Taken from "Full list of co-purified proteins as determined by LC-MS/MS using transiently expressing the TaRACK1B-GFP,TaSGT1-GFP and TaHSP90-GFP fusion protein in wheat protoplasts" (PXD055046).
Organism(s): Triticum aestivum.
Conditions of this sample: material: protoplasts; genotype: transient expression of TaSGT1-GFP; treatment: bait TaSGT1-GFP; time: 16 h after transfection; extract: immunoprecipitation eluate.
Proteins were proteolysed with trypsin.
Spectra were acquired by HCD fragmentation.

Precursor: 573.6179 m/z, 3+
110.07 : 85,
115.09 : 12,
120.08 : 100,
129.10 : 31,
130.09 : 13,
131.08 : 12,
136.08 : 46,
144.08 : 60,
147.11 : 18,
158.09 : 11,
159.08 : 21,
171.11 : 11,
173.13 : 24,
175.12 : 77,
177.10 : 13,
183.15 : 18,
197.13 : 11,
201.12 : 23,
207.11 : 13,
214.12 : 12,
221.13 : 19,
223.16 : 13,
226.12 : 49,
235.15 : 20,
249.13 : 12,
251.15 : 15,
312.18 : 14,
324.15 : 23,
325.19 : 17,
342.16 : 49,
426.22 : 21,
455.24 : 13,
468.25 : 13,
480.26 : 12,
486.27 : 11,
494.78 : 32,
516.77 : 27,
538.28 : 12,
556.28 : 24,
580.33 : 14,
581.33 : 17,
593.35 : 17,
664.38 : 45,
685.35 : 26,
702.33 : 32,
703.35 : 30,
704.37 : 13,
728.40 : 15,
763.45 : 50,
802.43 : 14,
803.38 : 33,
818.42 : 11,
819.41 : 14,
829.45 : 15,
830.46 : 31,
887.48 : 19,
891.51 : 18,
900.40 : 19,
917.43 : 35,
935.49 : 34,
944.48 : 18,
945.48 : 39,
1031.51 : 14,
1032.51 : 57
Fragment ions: 175.12 is y(1) +R, 312.18 is y(2) +H, 426.22 is y(3) +N, 702.33 is y(5) +EF, 803.38 is y(6) +T, 917.43 is y(7) +N, 342.16 is b(3) +GFH, 455.24 is b(4) +I, 556.28 is b(5) +T, 703.35 is b(6) +F, 802.43 is b(7) +V, 158.09 is y(1)-NH3, 900.40 is y(7)-NH3, 324.15 is b(3)-H2O, 538.28 is b(5)-H2O, 685.35 is b(6)-H2O, 177.10 is a(2), 110.07 is immonium H, 120.08 is immonium F
Match: GFHITFVNTEFNHR
P(correct): 0.99
PTMs: none; Molecular formula: C79H111N23O21; Theoretical neutral mass: 1717.8325 Da; Bond coverage: 10 of 13; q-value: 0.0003; Measured neutral mass: 1717.832 Da; Residues the ladder does not order: G1-H3, E10-F11
Likely also present: SAPQVAIFSAR (2+, m/z 573.82): 159.08 is b(2), 480.26 is y(4), 593.35 is y(5), 664.38 is y(6), 763.45 is y(7), 891.51 is y(8)